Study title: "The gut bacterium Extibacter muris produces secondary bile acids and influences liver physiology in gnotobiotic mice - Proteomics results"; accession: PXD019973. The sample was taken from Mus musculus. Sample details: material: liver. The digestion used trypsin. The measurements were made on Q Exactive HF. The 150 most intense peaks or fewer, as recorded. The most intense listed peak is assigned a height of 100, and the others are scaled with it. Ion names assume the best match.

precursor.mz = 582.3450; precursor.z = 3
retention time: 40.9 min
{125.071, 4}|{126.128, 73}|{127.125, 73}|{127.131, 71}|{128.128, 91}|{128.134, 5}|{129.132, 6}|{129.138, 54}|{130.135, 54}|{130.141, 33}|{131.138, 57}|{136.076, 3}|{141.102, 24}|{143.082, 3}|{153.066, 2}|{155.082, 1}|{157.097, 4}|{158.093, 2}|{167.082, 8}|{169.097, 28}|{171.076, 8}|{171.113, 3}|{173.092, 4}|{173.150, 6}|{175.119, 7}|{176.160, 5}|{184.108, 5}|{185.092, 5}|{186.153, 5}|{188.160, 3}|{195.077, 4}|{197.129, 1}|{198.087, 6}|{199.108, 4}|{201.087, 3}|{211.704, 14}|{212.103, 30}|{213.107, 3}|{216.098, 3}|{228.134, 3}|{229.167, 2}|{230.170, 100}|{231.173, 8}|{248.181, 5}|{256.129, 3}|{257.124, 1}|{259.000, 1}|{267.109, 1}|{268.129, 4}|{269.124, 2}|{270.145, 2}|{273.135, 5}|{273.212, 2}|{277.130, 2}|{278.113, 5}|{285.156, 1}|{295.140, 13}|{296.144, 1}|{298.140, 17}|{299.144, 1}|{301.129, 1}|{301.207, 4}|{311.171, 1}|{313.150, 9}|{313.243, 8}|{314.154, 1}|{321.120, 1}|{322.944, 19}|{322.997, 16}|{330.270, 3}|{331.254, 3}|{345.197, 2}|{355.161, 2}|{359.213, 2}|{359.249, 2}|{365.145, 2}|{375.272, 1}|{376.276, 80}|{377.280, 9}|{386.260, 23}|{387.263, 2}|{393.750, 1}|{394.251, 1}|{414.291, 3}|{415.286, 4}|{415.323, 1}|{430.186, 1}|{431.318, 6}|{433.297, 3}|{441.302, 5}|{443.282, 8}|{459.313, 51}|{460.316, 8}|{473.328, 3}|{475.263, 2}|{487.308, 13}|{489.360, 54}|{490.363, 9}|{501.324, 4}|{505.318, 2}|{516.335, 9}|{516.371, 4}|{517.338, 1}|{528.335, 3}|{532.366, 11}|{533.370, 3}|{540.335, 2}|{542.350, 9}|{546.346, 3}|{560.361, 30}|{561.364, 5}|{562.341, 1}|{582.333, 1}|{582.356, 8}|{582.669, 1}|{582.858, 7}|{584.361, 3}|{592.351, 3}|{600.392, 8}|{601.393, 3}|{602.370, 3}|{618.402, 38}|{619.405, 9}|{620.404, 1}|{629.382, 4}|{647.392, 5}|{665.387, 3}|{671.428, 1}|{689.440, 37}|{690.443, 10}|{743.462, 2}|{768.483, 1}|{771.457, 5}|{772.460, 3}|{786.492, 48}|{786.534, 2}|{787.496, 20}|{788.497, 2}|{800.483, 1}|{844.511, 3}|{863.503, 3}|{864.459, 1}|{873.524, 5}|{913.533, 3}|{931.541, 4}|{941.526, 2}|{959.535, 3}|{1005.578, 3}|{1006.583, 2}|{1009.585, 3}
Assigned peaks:
mz,ion
376.276,y1
489.360,y2
618.402,y3
689.440,y4
786.492,y5
393.750,y5++
873.524,y6
459.313,b2
560.361,b3
771.457,b5
959.535,b7
359.249,y1-NH3
600.392,y3-H2O
671.428,y4-H2O
768.483,y5-H2O
441.302,b2-H2O
542.350,b3-H2O
941.526,b7-H2O
431.318,a2
532.366,a3
743.462,a5
931.541,a7
141.102,int PA-CO
157.097,int SP-CO
167.082,int SP-H2O
169.097,int PA
171.113,int TP-CO
173.092,int AE-CO
184.108,int PN-CO
185.092,int SP
198.087,int NT-H2O
199.108,int TP
201.087,int AE
212.103,int PN
216.098,int NT
256.129,int SPA
295.140,int TPN-H2O
298.140,int PAE
313.150,int TPN
230.170,intact tag
126.128,reporter ion
127.125,reporter ion
127.131,reporter ion
128.128,reporter ion
128.134,reporter ion
129.132,reporter ion
129.138,reporter ion
130.135,reporter ion
130.141,reporter ion
131.138,reporter ion
213.107,int PN 13C
231.173,intact tag 13C
296.144,int TPN-H2O 13C
299.144,int PAE 13C
314.154,int TPN 13C
377.280,y1 13C
394.251,y5++ 13C
460.316,b2 13C
490.363,y2 13C
533.370,a3 13C
561.364,b3 13C
601.393,y3-H2O 13C
619.405,y3 13C
620.404,y3 13C2
690.443,y4 13C
772.460,b5 13C
787.496,y5 13C
788.497,y5 13C2
Best match: TK[+229.1629]TPNTSPAELK[+229.1629], probability 99%
PTMs: a TMT 6/10/11-plex tag on K2 and a TMT 6/10/11-plex tag on K12
Mass error: -0.3 ppm
Backbone bonds with an ion: 9 of 11
Protein match: Vitamin D-binding protein (Gc, P21614)
Protein positions: 428-439
Residues the ladder does not order: T1-K2, P4-N5